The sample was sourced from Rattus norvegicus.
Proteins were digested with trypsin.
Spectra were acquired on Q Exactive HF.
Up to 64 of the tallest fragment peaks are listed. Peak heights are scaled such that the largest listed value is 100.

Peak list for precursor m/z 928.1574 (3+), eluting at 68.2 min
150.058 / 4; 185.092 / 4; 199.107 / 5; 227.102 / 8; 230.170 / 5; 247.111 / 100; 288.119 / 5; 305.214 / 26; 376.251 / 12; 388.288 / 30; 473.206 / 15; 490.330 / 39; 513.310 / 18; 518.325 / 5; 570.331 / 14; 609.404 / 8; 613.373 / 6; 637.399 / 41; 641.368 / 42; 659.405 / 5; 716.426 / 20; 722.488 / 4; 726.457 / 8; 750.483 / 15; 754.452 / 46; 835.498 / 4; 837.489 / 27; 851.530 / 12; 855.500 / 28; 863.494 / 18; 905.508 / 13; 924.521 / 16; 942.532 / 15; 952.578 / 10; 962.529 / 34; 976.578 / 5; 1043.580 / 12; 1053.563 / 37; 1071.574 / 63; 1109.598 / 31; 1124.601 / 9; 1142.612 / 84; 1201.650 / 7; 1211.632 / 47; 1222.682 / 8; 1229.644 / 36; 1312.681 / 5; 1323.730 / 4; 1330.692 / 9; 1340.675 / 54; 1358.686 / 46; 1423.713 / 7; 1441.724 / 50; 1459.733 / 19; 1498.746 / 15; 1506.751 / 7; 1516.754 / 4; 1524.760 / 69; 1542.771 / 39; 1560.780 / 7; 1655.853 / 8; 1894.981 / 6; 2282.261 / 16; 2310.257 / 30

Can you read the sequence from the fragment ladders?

A precursor at m/z 928.1574 with charge 3+ means a neutral mass of 2781.450 Da.

Reading from the C-terminal end, the y series starts at water plus a proton (19.018):
y1 150.058: +131.040 = M
y2 247.111: +97.053 = P
y4 473.206: +226.095 = perhaps E + P (order unknown)
y5 905.508: +432.302 = K(+304.21)
y6 962.529: +57.021 = G
y7 1109.598: +147.069 = F
y8 1222.682: +113.084 = L/I
y9 1323.730: +101.048 = T
Last y -> MH+ (whole peptide): 1458.73 = a stretch of undetermined residues

b ions, from the N-terminus, starting at a proton (1.007):
b1 376.251: +375.244 = A with the terminal +304.21
b2 513.310: +137.059 = H
b3 570.331: +57.021 = G
b4 641.368: +71.037 = A
b5 754.452: +113.084 = L/I
b6 855.500: +101.048 = T
b7 942.532: +87.032 = S
b8 1071.574: +129.042 = E
b9 1142.612: +71.038 = A
b10 1229.644: +87.032 = S
b11 1358.686: +129.042 = E
b12 1459.733: +101.047 = T
b13 1560.780: +101.047 = T
b? 2310.257: +749.477 = a stretch of undetermined residues

That gives (tmtpro)-AHGALTSEASETTLFGK(tmtpro)<gap 226.095>PM; these steps do not settle the rest. I and L are not distinguished.

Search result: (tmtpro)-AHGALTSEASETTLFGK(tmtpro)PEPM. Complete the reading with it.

Gap 226.095 -> PE (226.095)
Peptide mass: 2781.450 Da (calculated).

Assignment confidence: firm
Fragment annotation:
150.058 y1
199.107 int. PE-CO
227.102 int. PE
247.111 y2
288.119 int. SEA
305.214 intact tag
376.251 b1
473.206 y4
490.330 int. GK(tmtpro)
513.310 b2
570.331 b3
613.373 a4
637.399 int. FGK(tmtpro)
641.368 b4
659.405 int. K(tmtpro)PE
716.426 int. GK(tmtpro)PE
726.457 a5
750.483 int. LFGK(tmtpro)
754.452 b5
837.489 b6-H2O
855.500 b6
905.508 y5
924.521 b7-H2O
942.532 b7
962.529 y6
1043.580 a8
1053.563 b8-H2O
1071.574 b8
1109.598 y7
1124.601 b9-H2O
1142.612 b9
1201.650 a10
1211.632 b10-H2O
1222.682 y8
1229.644 b10
1323.730 y9
1330.692 a11
1340.675 b11-H2O
1358.686 b11
1441.724 b12-H2O
1459.733 b12
1542.771 b13-H2O
1560.780 b13
1655.853 b14-H2O
2282.261 a17
2310.257 b17